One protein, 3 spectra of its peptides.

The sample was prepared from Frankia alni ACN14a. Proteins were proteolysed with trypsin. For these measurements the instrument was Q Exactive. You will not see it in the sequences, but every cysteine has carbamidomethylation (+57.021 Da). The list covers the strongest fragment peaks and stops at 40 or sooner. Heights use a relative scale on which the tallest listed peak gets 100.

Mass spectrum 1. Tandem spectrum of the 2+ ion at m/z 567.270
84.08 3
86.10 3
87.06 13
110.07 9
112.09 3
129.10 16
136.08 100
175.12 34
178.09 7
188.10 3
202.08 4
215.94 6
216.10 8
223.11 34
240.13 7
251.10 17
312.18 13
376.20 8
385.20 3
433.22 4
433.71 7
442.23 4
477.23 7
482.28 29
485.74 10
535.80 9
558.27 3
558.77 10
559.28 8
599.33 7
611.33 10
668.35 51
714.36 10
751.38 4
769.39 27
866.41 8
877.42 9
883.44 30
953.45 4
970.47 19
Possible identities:
1. YSNTGEGLHR: 99%
Ion assignments: imm L/I (86.10), imm N (87.06), imm H (110.07), imm R-NH3 (112.09), imm Y (136.08), y(1) (175.12), int(NT-CO) (188.10), int(SN) (202.08), int(NT) (216.10), a(2) (223.11), b(2) (251.10), y(2) (312.18), y(7)-H2O++ (376.20), y(7)++ (385.20), y(8)-H2O++ (433.22), y(8)-NH3++ (433.71), y(8)++ (442.23), y(4) (482.28), y(9)++ (485.74), precursor-H2O++ (558.27), y(5) (611.33), y(6) (668.35), y(7)-H2O (751.38), y(7) (769.39), y(8)-NH3 (866.41), y(8) (883.44), y(9)-NH3 (953.45), y(9) (970.47)

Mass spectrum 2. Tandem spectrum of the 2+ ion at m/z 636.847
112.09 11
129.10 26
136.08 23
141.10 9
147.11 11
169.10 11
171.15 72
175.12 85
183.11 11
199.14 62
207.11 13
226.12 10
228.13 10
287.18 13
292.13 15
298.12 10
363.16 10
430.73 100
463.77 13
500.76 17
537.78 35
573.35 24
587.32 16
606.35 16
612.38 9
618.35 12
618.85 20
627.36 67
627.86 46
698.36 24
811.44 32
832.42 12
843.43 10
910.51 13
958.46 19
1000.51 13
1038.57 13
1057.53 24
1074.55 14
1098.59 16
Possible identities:
1. VVVDATDELRR: 99%
Ion assignments: imm R-NH3 (112.09), a(2) (171.15), y(1) (175.12), b(2) (199.14), y(7)++ (430.73), y(9)++ (537.78), y(4) (573.35), y(10)++ (587.32), y(7)-NH3 (843.43), y(8)-NH3 (958.46), y(9)-NH3 (1057.53), y(9) (1074.55), b(10) (1098.59)

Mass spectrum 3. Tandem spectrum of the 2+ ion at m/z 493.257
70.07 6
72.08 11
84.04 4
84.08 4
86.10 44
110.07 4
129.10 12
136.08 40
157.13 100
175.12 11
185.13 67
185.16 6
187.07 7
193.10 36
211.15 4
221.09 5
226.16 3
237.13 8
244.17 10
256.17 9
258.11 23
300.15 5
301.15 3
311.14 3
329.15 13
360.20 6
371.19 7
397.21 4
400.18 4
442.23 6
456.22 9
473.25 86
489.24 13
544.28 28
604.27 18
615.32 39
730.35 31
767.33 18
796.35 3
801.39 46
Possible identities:
1. ALADAAPGSGR: 99%
Ion assignments: imm P (70.07), imm L/I (86.10), a(2) (157.13), y(1) (175.12), b(2) (185.13), int(AD) (187.07), y(5)++ (237.13), b(3) (256.17), int(ADA) (258.11), int(LAD) (300.15), int(ADAA) (329.15), b(4) (371.19), b(5) (442.23), y(5)-NH3 (456.22), y(5) (473.25), y(6) (544.28), y(7) (615.32), y(8) (730.35), y(9) (801.39)
Another precursor seems to contribute: GYYDEANR/2 at m/z 494.21, with b(2) (221.09), y(3) (360.20), y(4) (489.24), y(5) (604.27), y(6) (767.33)

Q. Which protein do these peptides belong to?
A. Aminopeptidase N (FRAAL1606, Q0RQB5).

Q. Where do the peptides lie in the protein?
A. YSNTGEGLHR (120-129), ALADAAPGSGR (660-670), VVVDATDELRR (851-861).

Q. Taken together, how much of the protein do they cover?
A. Coverage by residue: 32 of 869 (4%).